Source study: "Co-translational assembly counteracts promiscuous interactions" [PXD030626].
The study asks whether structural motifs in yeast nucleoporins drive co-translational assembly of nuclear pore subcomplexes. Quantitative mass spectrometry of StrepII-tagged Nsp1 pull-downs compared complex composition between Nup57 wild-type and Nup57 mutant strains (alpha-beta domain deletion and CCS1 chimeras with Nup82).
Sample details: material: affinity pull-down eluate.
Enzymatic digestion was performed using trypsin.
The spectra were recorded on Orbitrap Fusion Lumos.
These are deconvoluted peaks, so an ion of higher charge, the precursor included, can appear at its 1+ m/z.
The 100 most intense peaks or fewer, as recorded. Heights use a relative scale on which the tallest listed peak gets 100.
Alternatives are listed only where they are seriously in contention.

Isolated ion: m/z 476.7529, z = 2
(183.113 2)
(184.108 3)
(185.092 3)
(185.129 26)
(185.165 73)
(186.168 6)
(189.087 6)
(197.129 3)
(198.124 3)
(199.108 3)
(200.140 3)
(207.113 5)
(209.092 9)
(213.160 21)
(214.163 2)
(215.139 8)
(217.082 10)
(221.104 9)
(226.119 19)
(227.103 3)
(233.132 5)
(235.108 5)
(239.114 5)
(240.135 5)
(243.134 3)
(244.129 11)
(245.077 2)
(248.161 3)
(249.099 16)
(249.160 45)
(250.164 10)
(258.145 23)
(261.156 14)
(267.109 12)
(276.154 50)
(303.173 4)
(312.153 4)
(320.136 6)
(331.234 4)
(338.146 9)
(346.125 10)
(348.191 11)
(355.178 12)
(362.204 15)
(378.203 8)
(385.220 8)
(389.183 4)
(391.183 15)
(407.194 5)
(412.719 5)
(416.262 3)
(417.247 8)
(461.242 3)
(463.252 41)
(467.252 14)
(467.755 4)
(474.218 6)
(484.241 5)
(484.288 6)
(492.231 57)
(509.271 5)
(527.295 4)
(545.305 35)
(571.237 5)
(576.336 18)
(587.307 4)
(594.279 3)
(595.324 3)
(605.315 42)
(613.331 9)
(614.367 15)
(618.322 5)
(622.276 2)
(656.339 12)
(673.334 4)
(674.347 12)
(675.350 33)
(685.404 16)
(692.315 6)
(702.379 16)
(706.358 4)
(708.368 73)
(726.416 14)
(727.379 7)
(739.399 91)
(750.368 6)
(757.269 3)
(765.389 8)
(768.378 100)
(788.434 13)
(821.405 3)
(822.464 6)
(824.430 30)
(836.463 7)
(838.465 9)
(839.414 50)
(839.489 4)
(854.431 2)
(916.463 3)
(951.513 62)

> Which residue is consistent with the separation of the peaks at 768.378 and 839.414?
A difference of 71.036 is observed; it matches alanine (A), residue mass 71.037.

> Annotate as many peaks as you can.
y2 +EK	276.154
y3 +D	391.183
y4 +T	492.231
y5 +L	605.315
y6 +Y	768.378
y7 +A	839.414
b2 +LA	185.129
b3 +Y	348.191
y2-H2O	258.145
y4-H2O	474.218
y5-H2O	587.307
y6-H2O	750.368
y7-H2O	821.405
int(TDE)	346.125
int(YLT)	378.203

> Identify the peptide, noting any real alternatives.
LAYLTDEK 0.99

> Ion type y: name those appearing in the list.
y2, y3, y4, y5, y6 and y7.

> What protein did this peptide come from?
Golgin IMH1 (IMH1, Q06704), residues 677 to 684.

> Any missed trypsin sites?
No missed cleavages.